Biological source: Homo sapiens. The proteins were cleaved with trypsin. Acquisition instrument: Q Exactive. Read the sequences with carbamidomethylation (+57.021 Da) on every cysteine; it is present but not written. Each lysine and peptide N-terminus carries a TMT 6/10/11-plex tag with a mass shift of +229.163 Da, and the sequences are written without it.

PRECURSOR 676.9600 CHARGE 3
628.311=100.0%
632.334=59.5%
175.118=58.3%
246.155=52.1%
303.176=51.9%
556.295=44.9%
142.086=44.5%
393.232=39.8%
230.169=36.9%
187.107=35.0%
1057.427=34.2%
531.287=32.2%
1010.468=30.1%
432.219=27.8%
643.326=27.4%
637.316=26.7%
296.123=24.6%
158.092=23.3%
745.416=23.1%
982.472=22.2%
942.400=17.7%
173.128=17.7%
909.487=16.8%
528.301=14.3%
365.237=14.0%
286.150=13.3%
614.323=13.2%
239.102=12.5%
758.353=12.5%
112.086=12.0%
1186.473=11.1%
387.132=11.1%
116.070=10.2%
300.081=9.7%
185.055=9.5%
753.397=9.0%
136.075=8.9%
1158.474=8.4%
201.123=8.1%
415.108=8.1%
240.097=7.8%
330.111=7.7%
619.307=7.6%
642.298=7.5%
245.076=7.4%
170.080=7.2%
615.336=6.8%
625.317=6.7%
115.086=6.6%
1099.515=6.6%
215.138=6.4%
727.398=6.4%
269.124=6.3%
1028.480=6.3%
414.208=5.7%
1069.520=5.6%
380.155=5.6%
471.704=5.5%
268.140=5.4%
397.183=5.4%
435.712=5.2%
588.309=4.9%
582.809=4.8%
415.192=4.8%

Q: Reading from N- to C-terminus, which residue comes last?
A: Arginine, written R.

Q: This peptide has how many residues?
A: 14 amino acid residues.

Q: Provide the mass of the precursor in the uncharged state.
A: 2027.858 Da. Working: subtract the proton mass 1.00728 from the m/z, then multiply by 3.

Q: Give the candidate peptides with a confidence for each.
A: YYSDS[Phospho]DDELTVEQR
P(correct): 0.99
Other possibilities: none found

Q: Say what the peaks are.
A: imm R-NH3 (112.086), imm Y (136.075), y1-NH3 (158.092), internal TV-CO (173.128), y1 (175.118), internal TV (201.123), internal LT (215.138), tag ion (230.169), internal DE (245.076), y2-NH3 (286.150), y2 (303.176), a1 (365.237), b1 (393.232), y3-H2O (414.208), y3-NH3 (415.192), y3 (432.219), a2 (528.301), y4 (531.287), b2 (556.295), y5-H2O (614.323), a3 (615.336), b3-H2O (625.317), y5 (632.334), b3 (643.326), y6 (745.416), b4 (758.353), b6-H3PO4 (942.400), b7-H3PO4 (1057.427), b8-H3PO4 (1186.473)